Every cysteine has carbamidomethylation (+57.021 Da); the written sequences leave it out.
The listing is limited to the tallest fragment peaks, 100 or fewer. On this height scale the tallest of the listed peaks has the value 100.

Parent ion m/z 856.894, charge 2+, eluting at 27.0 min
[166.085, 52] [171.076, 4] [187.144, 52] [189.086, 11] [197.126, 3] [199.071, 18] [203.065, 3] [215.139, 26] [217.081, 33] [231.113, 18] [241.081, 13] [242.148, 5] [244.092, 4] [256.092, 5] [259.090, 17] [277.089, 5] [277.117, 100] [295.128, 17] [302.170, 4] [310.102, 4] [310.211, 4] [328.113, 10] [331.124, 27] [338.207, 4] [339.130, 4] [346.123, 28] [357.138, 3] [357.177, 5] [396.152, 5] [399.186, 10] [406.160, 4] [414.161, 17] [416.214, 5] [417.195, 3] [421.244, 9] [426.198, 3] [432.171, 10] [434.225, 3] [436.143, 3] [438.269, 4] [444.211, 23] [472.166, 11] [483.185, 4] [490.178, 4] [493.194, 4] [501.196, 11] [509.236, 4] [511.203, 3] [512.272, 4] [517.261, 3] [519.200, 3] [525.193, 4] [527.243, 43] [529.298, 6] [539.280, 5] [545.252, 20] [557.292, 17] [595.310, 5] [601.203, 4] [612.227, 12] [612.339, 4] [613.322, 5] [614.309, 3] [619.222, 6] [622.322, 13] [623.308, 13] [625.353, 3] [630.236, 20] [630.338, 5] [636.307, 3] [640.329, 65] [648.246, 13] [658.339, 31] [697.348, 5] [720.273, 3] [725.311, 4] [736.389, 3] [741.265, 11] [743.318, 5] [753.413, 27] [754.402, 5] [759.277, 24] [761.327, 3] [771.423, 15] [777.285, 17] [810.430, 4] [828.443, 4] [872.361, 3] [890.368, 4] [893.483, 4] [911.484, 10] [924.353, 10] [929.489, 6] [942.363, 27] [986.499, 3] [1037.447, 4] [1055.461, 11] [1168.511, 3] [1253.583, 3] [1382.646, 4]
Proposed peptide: TISDQLLGTGSESEEF
P(correct): 99%
Modifications: none | Theoretical neutral mass: 1711.7788 Da | Share of listed intensity explained: 66% | Backbone bonds with an ion: 12 of 15 | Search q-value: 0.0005 | Protein match: ADAMTS-like protein 2 (Adamtsl2, Q7TSK7) | Position in protein: 464-479 | Organism: Mus musculus | Measured neutral mass: 1711.773 Da | Termini: one end was not made by the enzyme | Order not shown by the fragments: T1-I2, S11-E12, S13-E14
Fragment matches: y1 = 166.085, a2 = 187.144, internal-SE-CO = 189.086, b2-H2O = 197.126, internal-SE-H2O = 199.071, internal-SD = 203.065, b2 = 215.139, internal-SE = 217.081, internal-EE-H2O = 241.081, internal-QL = 242.148, internal-DQ = 244.092, internal-EE = 259.090, y2-H2O = 277.117, y2 = 295.128, b3 = 302.170, internal-ESE-H2O = 328.113, internal-SDQ = 331.124, internal-ESE = 346.123, internal-DQL = 357.177, b4-H2O = 399.186, y3-H2O = 406.160, b4 = 417.195, internal-ISDQ = 444.211, y4-H2O = 493.194, y4 = 511.203, a5 = 517.261, b5-H2O = 527.243, b5 = 545.252, b6-H2O = 640.329, b6 = 658.339, b7-H2O = 753.413, b7-NH3 = 754.402, b7 = 771.423, b8-H2O = 810.430, b8 = 828.443, b9-H2O = 911.484, y9-H2O = 924.353, b9 = 929.489, y9 = 942.363, b10 = 986.499, y10-H2O = 1037.447, y10 = 1055.461

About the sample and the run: The material is from Mus musculus. Sample conditions: strain: HEK293T (expression host); material: purified recombinant ADAMTSL2-Myc-6xHis protein. Protease: chymotrypsin. The instrument was Q Exactive, and the fragmentation method was HCD.